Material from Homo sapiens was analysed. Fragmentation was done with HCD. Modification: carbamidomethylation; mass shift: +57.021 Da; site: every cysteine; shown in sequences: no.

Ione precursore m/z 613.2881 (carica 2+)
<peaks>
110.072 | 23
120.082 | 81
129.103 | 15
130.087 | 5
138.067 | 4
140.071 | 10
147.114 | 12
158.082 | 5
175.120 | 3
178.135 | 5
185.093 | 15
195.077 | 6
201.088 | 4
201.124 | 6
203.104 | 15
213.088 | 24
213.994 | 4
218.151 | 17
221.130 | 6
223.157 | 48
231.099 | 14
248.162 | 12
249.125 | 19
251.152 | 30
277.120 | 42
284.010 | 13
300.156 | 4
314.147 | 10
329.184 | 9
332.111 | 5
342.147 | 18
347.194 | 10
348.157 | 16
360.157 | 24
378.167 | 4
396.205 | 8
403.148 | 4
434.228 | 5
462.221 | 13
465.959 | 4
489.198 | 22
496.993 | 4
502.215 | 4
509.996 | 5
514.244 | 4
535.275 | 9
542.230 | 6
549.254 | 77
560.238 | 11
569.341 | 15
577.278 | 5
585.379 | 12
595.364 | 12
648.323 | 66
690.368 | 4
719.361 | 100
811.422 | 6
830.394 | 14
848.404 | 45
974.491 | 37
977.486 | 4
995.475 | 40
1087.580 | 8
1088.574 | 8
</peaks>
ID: ETFEAVSDEAK
Confidence: near certain
Chemical formula: C52H80N12O22
Share of listed intensity explained: 66%
Backbone bonds with an ion: 9 of 10
From protein: Myosin light chain kinase 2, skeletal/cardiac muscle (MYLK2, Q9H1R3)
Position in protein: 504-514
Neutral mass: 1224.562 Da
Identified fragments: 120.082 immonium F, 129.103 y1-H2O, 130.087 y1-NH3, 147.114 y1, 201.088 int(EA), 201.124 y2-NH3, 203.104 a2, 213.088 b2-H2O, 218.151 y2, 221.130 int(TF-CO), 231.099 b2, 249.125 int(TF), 277.120 int(FE), 300.156 int(EAV), 329.184 y3-H2O, 332.111 int(SDE), 347.194 y3, 348.157 int(FEA), 360.157 b3-H2O, 378.167 b3, 403.148 int(SDEA), 462.221 y4, 489.198 b4-H2O, 549.254 y5, 560.238 b5-H2O, 648.323 y6, 719.361 y7, 830.394 y8-H2O, 848.404 y8, 995.475 y9